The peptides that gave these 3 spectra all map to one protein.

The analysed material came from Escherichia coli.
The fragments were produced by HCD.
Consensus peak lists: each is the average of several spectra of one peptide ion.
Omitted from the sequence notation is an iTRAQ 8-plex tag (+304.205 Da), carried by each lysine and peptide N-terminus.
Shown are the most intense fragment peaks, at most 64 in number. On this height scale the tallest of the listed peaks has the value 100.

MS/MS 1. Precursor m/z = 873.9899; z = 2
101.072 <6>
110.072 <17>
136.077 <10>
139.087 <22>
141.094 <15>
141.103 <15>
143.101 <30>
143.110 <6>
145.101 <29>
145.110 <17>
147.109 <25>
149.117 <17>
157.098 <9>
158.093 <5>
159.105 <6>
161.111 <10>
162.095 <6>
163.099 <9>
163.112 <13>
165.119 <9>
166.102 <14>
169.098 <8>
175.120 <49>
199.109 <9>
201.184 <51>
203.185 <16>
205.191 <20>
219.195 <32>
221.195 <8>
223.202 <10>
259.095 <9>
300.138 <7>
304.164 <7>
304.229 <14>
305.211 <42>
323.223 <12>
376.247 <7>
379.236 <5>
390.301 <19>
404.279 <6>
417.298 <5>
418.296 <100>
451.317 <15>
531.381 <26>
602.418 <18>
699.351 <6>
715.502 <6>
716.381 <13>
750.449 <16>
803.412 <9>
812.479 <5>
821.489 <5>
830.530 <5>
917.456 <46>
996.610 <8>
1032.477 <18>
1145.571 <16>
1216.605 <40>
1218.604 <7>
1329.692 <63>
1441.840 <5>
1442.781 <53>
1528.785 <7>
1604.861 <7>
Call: IIAIDNSPAMIER (prob. 0.99)
Labelled peaks: 418.296 b1, 1329.692 y12, 175.120 y1, 917.456 y8, 305.211 intact tag, 1216.605 y11, 531.381 b2, 390.301 a1, 602.418 b3, 1032.477 y9, 1145.571 y10, 716.381 y6, 803.412 y7, 300.138 int(PAM), 304.164 y2, 699.351 y6-NH3, 715.502 b4, 830.530 b5, 158.093 y1-NH3

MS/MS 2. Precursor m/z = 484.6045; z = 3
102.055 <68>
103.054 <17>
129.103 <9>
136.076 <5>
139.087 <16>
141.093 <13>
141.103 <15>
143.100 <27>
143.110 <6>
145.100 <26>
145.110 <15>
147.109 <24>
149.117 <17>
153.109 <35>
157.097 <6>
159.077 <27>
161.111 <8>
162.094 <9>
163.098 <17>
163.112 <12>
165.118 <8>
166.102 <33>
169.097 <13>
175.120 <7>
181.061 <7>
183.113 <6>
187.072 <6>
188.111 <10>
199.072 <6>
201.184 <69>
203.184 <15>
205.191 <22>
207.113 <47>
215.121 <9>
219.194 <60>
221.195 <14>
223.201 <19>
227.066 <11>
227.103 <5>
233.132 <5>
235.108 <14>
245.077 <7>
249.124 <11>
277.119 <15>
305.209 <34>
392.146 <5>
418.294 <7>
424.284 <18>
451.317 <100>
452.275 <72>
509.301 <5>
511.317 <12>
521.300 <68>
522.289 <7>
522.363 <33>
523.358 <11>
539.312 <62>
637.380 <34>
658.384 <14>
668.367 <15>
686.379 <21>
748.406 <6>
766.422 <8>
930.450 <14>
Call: FSFEDAK (prob. 0.99)
Labelled peaks: 451.317 y1, 452.275 b1, 521.300 b2-H2O, 102.055 imm(E), 539.312 b2, 305.209 intact tag, 637.380 y3, 686.379 b3, 424.284 a1, 668.367 b3-H2O, 658.384 a3, 930.450 b5, 511.317 a2, 766.422 y4, 748.406 y4-H2O, 392.146 int(FED)

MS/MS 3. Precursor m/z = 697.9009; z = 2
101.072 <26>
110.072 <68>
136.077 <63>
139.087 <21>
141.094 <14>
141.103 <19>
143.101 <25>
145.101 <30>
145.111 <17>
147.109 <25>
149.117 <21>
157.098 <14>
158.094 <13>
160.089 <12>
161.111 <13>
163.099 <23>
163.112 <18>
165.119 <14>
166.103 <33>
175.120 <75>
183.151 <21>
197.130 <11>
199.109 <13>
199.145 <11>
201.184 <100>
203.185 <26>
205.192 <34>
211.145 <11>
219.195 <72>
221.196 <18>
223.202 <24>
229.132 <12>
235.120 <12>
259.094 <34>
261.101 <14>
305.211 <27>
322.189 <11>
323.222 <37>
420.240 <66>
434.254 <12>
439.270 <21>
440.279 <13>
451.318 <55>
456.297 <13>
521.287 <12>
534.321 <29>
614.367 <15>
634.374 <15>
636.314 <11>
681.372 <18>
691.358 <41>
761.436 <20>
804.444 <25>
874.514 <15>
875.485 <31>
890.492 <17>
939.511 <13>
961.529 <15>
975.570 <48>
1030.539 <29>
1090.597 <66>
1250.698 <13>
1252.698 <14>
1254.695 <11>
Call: DTLFSAPIAR (prob. 0.99)
Labelled peaks: 175.120 y1, 420.240 b1, 975.570 y9, 305.211 intact tag, 439.270 y4-NH3, 761.436 y7, 634.374 b3, 614.367 y6, 874.514 y8, 456.297 y4, 440.279 y4-NH3 13C, 158.094 y1-NH3, 939.511 b6, 521.287 b2, 229.132 y2-NH3

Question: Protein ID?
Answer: Carboxy-S-adenosyl-L-methionine synthase (cmoA, P76290).

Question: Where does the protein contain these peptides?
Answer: DTLFSAPIAR (5-14), IIAIDNSPAMIER (85-97), FSFEDAK (166-172).

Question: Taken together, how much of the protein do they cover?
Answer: 30 of 247 residues covered (12%).